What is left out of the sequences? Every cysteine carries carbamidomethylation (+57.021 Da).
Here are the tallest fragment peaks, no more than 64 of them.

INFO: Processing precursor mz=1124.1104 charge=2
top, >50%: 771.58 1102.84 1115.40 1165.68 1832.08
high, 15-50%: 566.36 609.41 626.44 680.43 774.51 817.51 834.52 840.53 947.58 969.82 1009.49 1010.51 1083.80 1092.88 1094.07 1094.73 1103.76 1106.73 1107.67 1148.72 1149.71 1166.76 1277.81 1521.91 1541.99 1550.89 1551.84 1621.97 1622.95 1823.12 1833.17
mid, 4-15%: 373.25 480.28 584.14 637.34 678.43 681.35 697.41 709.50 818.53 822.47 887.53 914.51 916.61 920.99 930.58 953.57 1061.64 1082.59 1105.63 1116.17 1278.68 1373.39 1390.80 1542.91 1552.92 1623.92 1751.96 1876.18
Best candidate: PVIVATQMLESMIHAPRPTR
Reliability: high
Mods: none | Formula: C98H167N29O27S2 | Monoisotopic mass: 2246.2028 Da | Precursor error: +1.5 ppm | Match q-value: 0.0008 | Precursor neutral mass: 2246.206 Da
Labelled peaks:
373.25 y3
626.44 y5
697.41 y6
834.52 y7
947.58 y8
1165.68 y10
969.82 y17++
480.28 b5
709.50 b7
840.53 b8
953.57 b9
1082.59 b10
1550.89 b14
1621.97 b15
609.41 y5-NH3
680.43 y6-NH3
817.51 y7-NH3
930.58 y8-NH3
1061.64 y9-NH3
1148.72 y10-NH3
1390.80 y12-NH3
1521.91 y13-NH3
822.47 b8-H2O
1115.40 p-H2O++
681.35 y6-NH3 iso1
818.53 y7-NH3 iso1
1166.76 y10 iso1
1622.95 b15 iso1

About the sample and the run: The sample under study is from Cutibacterium granulosum DSM 20700. The protease here was trypsin. Run on Orbitrap Fusion Lumos, fragmented with CID. Fragments were measured at unit resolution, so match them within 0.5 m/z.